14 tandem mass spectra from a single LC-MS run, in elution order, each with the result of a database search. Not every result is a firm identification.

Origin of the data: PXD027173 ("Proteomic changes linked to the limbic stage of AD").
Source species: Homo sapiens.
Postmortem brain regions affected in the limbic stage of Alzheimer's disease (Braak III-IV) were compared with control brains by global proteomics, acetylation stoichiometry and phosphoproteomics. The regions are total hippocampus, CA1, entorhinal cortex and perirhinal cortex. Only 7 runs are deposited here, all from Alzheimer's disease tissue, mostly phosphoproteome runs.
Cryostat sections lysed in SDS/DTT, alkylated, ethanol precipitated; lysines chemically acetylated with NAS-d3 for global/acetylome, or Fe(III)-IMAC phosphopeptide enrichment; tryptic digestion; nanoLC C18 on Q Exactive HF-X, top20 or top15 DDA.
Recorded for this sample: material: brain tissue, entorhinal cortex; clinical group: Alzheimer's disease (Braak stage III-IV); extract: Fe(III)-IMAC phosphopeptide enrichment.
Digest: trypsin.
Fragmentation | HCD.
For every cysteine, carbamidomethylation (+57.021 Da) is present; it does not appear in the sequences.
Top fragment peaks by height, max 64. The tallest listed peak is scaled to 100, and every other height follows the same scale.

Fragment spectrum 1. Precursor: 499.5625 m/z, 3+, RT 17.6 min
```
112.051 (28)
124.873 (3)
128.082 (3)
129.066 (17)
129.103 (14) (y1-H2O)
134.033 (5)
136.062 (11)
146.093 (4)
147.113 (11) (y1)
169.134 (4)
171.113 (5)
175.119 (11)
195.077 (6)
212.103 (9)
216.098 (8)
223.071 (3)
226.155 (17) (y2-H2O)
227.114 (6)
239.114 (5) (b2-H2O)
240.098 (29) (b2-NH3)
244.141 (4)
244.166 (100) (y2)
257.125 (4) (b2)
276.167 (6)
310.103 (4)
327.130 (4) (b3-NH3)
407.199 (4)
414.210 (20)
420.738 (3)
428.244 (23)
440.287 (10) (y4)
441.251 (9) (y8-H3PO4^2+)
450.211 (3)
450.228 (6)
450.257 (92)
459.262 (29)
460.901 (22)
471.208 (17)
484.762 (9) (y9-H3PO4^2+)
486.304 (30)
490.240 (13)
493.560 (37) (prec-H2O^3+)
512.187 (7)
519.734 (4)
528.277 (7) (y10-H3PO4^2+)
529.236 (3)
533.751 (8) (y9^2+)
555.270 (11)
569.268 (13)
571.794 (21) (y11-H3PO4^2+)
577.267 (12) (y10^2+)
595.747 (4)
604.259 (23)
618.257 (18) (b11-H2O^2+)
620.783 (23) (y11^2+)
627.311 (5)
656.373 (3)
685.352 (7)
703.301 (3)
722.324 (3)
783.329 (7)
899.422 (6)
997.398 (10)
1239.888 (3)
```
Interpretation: QQSSSSRES(ph)PVPK - 0.70 or QQSSSS(ph)RESPVPK - 0.20 or QQSSS(ph)SRESPVPK - 0.10
Too few site-determining ions to place the modification firmly.

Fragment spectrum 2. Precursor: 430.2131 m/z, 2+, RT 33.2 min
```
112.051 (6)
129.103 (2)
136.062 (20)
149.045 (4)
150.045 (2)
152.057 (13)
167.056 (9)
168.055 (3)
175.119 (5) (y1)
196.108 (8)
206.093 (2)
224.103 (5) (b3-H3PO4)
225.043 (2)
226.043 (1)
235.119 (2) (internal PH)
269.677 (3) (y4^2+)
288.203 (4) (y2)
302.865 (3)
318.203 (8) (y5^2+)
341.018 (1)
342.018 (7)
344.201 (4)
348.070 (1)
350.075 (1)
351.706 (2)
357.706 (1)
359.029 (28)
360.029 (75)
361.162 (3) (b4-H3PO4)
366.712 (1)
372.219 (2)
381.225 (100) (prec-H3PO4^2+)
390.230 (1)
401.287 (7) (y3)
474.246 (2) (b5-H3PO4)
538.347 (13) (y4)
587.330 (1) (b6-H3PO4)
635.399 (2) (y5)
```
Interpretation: GS(ph)PHLLR - 0.99
Molecular formula: C34H59N12O12P

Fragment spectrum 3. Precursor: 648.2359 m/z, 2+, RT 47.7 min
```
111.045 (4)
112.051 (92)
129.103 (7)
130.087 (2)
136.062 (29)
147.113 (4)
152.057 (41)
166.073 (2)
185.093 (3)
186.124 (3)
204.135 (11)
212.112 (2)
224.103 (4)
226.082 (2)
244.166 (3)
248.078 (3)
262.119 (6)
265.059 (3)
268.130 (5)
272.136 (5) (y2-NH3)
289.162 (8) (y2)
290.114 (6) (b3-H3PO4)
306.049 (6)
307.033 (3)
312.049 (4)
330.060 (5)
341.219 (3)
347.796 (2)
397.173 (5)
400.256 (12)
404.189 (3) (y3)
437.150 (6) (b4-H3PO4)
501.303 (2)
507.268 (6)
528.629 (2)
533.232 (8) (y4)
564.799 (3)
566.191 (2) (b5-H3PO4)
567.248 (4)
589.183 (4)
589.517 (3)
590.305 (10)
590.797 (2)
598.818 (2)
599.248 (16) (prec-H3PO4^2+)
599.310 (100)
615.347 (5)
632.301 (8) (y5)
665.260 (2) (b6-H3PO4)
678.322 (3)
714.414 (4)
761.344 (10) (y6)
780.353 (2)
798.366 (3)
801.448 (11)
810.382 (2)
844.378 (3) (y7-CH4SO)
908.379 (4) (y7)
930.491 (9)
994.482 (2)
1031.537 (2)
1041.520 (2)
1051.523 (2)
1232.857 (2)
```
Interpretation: GS(ph)YM(ox)EVEDNR - 0.90
Molecular formula: C48H75N14O24PS

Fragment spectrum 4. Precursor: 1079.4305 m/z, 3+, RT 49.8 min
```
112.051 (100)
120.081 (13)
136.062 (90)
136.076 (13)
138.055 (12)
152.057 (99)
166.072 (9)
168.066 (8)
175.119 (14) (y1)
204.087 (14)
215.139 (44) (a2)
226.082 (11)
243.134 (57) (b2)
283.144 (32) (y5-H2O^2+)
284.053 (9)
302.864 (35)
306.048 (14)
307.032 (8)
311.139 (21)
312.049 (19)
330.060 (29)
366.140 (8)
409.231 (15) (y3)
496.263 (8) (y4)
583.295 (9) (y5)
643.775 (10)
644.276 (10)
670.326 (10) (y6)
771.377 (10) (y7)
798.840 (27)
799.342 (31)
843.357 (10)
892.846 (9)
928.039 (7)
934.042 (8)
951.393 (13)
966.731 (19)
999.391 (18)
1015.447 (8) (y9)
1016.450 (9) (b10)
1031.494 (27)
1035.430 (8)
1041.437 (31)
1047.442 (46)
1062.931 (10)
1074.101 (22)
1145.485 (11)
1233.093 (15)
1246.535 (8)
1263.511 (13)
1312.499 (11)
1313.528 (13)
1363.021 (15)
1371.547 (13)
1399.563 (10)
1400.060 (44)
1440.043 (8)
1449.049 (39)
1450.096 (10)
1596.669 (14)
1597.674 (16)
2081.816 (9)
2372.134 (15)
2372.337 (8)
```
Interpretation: ELVGDTGSQEGDHEPSGS(ph)ETEEDTSSSPHR - 0.35 or ELVGDTGSQEGDHEPS(ph)GSETEEDTSSSPHR - 0.25 or ELVGDTGSQEGDHEPSGSET(ph)EEDTSSSPHR - 0.25
Too few site-determining ions to place the modification firmly.

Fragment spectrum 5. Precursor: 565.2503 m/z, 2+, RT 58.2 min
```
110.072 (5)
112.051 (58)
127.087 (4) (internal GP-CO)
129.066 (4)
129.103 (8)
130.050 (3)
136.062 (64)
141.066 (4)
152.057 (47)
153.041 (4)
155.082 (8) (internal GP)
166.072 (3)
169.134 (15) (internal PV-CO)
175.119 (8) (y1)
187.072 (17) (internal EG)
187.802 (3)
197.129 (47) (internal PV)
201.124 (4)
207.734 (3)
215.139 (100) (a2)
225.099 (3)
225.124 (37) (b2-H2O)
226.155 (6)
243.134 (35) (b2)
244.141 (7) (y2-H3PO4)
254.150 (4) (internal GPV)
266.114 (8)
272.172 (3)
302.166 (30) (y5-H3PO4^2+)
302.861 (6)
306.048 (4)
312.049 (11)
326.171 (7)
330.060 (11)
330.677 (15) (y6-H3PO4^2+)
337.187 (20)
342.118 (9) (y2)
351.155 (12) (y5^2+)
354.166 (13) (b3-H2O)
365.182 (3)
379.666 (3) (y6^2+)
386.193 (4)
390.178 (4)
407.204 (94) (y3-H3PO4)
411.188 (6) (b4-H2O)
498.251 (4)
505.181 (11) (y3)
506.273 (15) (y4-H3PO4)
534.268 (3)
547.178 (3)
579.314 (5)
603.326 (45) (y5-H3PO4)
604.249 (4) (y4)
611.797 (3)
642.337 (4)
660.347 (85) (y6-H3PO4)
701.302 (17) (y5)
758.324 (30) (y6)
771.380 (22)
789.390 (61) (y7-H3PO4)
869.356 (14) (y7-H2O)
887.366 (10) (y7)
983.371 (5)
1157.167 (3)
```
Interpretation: ELEGPVYS(ph)R - 0.99
Molecular formula: C46H73N12O19P

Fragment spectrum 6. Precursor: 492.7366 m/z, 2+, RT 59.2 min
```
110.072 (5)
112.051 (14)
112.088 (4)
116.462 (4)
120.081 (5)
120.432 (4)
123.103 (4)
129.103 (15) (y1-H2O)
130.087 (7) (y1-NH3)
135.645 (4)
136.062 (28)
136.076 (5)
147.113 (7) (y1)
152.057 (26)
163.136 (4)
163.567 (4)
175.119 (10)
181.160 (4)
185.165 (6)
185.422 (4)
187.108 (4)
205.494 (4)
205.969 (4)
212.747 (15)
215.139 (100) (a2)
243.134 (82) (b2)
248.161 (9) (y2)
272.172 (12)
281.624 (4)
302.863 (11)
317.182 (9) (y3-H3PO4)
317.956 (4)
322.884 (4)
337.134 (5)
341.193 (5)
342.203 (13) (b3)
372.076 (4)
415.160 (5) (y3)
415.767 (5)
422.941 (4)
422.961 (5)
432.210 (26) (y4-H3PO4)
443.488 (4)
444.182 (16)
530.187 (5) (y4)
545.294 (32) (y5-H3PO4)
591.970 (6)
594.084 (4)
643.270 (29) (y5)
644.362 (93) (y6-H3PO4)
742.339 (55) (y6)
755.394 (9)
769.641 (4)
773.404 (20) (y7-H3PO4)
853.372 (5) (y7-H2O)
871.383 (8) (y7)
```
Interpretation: LEVLDS(ph)TK - 0.95
Molecular formula: C39H70N9O18P

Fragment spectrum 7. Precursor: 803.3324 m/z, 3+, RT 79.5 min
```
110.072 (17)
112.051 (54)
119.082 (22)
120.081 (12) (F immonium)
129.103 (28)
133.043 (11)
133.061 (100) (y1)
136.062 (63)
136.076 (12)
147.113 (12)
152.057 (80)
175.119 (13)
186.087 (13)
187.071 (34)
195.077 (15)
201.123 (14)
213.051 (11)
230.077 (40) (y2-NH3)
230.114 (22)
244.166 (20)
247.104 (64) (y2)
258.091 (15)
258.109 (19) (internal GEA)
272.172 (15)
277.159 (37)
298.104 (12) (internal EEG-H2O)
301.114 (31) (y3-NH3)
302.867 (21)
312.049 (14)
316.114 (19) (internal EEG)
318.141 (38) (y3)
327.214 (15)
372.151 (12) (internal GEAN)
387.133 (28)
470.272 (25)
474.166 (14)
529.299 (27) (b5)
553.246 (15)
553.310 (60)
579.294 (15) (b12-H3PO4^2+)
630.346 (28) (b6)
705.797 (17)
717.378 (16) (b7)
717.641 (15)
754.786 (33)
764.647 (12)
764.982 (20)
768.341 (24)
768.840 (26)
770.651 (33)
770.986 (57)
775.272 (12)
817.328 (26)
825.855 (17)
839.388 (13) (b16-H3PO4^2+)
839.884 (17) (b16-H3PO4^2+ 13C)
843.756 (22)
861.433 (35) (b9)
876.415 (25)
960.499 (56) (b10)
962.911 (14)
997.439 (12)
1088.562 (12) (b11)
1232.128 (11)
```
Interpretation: KVSDVTSSGVQS(ph)FDEEEGEANN - 0.99
Molecular formula: C94H147N26O46P

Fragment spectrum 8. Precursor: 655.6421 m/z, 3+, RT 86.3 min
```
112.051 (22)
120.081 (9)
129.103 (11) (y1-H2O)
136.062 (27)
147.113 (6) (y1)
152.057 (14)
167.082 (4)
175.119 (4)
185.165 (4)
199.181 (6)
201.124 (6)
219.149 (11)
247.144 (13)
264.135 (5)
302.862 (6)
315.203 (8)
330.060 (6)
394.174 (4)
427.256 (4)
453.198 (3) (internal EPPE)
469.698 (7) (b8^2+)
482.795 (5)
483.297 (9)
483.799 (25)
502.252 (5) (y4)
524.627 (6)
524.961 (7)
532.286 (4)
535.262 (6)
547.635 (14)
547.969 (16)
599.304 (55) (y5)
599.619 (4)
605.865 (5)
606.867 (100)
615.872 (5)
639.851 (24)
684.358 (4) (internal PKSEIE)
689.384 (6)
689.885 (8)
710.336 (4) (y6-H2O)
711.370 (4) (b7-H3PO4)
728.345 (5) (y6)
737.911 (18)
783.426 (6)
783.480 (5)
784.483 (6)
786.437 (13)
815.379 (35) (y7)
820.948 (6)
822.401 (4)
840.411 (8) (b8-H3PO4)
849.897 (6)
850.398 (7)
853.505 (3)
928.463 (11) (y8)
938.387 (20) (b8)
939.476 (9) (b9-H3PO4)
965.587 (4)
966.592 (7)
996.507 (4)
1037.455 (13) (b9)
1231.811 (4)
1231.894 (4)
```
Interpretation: SS(ph)PKSEIEVISEPPEEK - 0.40 or S(ph)SPKSEIEVISEPPEEK - 0.35 or SSPKS(ph)EIEVISEPPEEK - 0.20
Too few site-determining ions to place the modification firmly.

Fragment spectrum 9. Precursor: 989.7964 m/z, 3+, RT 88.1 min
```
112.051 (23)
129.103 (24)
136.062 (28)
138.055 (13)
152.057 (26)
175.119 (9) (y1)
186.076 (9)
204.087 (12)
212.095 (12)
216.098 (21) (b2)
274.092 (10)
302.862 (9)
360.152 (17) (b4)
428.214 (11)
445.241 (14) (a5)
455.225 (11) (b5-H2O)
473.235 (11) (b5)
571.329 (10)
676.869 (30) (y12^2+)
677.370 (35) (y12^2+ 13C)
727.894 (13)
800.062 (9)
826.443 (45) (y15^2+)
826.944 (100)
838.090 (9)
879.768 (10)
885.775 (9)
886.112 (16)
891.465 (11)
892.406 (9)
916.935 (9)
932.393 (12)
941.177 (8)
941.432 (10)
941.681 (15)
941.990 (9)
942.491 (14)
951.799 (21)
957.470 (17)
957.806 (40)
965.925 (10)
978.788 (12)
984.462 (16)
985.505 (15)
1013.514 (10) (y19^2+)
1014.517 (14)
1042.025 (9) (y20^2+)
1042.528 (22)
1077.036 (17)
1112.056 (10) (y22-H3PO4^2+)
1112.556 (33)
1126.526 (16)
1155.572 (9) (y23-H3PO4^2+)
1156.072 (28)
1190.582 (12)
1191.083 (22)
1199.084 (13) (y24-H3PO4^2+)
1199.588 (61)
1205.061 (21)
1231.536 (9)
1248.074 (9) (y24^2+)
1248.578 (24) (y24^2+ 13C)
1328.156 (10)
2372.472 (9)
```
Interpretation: TNSGISSAS(ph)GGSTEPTTPDSERPAQALLR - 0.85 or TNSGISS(ph)ASGGSTEPTTPDSERPAQALLR - 0.05
Too few site-determining ions to place the modification firmly.
Molecular formula: C117H196N37O51P

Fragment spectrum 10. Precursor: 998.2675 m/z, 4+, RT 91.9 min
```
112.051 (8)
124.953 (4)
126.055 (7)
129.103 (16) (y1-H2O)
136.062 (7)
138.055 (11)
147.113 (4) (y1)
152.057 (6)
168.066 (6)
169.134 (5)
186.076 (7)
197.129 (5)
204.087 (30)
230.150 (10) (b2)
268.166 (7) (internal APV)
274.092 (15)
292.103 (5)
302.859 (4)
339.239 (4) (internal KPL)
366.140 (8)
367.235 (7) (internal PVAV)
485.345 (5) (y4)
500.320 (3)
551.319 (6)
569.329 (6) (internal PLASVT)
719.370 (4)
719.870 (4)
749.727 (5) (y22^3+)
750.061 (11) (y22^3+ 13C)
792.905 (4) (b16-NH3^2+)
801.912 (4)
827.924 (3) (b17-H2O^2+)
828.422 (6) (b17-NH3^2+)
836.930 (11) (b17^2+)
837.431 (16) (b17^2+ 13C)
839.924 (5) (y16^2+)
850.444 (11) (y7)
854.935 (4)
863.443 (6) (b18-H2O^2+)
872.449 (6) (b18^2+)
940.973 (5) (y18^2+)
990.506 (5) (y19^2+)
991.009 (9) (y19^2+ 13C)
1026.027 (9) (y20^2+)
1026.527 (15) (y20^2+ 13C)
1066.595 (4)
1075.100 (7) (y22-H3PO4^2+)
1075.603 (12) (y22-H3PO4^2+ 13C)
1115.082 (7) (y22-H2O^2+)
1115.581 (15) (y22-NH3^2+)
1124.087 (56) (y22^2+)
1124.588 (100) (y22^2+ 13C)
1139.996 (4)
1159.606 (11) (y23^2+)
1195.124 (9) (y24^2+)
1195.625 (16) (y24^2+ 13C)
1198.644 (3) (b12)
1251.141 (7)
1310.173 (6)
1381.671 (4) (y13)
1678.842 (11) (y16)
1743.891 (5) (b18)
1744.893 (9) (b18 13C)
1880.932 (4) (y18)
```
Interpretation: TKPLASVTNANTSSTQAAPVAVTTPTVSSGQATPTS(ph)PIKK - 0.80 or TKPLASVTNANTSSTQAAPVAVTTPTVSSGQATPT(ph)SPIKK - 0.05
Too few site-determining ions to place the modification firmly.

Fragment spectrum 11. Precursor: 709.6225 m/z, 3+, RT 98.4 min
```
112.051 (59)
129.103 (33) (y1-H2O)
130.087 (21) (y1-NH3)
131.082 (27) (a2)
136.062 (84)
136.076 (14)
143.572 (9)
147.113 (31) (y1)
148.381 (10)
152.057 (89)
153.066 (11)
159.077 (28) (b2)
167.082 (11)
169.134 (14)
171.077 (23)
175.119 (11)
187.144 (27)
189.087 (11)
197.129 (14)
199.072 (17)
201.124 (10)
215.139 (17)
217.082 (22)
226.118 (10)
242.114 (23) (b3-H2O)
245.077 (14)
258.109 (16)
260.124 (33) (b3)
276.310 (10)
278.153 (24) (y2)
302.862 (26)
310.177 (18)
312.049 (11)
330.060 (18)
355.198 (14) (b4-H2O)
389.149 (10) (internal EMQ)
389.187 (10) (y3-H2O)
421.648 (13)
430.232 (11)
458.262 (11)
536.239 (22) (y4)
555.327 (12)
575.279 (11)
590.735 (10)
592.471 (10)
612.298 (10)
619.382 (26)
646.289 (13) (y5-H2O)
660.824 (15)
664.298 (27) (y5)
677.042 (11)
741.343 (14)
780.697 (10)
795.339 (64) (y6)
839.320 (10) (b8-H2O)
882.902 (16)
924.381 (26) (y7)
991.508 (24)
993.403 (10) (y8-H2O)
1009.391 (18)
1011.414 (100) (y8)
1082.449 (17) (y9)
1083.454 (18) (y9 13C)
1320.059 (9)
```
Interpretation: SATLSS(ph)TESTASEMQEEMK - 0.50 or SATLS(ph)STESTASEMQEEMK - 0.25 or SATLSST(ph)ESTASEMQEEMK - 0.20
Too few site-determining ions to place the modification firmly.

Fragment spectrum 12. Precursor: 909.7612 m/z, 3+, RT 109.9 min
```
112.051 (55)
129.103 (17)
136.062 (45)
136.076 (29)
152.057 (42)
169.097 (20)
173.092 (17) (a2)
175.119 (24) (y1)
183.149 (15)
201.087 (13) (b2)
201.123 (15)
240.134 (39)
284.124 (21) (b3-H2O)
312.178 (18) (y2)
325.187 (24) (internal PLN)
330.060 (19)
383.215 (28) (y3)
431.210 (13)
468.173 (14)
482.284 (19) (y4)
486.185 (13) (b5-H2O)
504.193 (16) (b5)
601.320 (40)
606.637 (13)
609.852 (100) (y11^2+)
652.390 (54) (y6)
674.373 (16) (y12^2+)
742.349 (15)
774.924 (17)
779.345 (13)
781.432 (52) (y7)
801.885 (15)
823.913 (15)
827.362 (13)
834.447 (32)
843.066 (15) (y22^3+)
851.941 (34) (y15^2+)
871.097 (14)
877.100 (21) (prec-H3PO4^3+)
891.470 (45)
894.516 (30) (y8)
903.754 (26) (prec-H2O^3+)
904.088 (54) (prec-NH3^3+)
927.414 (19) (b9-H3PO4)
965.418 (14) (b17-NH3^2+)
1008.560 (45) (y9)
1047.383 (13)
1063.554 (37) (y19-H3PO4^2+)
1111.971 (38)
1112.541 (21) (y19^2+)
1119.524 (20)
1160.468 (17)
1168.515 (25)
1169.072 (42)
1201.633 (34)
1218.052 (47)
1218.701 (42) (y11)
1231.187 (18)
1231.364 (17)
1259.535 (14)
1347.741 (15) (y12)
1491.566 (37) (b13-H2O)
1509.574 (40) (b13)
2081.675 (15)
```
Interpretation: EATSDPSRT(ph)PEEEPLNLEGLVAHR - 0.75 or EATSDPS(ph)RTPEEEPLNLEGLVAHR - 0.25
Too few site-determining ions to place the modification firmly.

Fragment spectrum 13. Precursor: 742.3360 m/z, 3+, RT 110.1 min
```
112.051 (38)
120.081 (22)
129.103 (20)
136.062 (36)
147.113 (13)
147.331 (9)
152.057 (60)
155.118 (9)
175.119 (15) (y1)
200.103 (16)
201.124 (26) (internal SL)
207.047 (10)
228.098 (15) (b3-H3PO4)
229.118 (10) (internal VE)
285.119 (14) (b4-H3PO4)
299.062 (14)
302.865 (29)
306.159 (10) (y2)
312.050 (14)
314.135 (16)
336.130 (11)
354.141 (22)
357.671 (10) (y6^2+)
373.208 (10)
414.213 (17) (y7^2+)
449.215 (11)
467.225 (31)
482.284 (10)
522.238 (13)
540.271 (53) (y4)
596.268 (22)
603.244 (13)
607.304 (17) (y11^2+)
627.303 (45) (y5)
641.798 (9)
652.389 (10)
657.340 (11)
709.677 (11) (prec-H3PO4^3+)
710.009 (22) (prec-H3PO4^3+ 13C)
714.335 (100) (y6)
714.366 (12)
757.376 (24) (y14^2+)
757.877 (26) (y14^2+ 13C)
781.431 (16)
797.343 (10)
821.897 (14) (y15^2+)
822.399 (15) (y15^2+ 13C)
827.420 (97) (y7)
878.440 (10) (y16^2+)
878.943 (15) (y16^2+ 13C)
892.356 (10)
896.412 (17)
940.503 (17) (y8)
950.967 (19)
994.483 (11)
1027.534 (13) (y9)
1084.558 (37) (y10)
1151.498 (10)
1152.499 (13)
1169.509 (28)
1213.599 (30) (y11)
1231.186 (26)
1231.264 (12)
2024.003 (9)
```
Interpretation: SS(ph)AGSLESNVEGSIISSPHMR - 0.55 or S(ph)SAGSLESNVEGSIISSPHMR - 0.40
Too few site-determining ions to place the modification firmly.

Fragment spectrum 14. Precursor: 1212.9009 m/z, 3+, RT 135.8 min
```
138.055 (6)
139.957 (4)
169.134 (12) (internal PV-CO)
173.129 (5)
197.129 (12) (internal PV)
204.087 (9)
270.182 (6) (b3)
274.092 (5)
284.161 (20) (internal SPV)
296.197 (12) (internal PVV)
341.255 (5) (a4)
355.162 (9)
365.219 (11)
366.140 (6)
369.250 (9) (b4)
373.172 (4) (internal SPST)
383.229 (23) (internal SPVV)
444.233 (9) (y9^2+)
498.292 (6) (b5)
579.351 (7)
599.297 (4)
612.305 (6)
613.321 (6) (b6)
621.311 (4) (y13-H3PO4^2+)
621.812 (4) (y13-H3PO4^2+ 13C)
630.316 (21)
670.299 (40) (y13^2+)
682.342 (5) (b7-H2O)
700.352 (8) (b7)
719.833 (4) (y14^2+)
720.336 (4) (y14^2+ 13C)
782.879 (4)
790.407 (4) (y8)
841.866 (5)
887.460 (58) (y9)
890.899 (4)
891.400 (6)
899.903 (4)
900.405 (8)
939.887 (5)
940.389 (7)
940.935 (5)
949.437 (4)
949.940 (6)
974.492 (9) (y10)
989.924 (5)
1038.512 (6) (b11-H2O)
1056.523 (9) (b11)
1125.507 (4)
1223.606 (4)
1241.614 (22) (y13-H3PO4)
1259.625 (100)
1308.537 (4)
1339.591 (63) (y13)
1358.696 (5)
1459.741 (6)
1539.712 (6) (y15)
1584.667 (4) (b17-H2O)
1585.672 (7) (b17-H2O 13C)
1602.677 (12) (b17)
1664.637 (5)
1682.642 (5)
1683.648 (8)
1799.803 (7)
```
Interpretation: VGLVEDSPSTAGDGDDSPVVSLTVPS(ph)TSPPSSSGLSR - 0.40 or VGLVEDSPSTAGDGDDS(ph)PVVSLTVPSTSPPSSSGLSR - 0.20 or VGLVEDSPSTAGDGDDSPVVS(ph)LTVPSTSPPSSSGLSR - 0.20 or VGLVEDSPSTAGDGDDSPVVSLT(ph)VPSTSPPSSSGLSR - 0.05
Too few site-determining ions to place the modification firmly.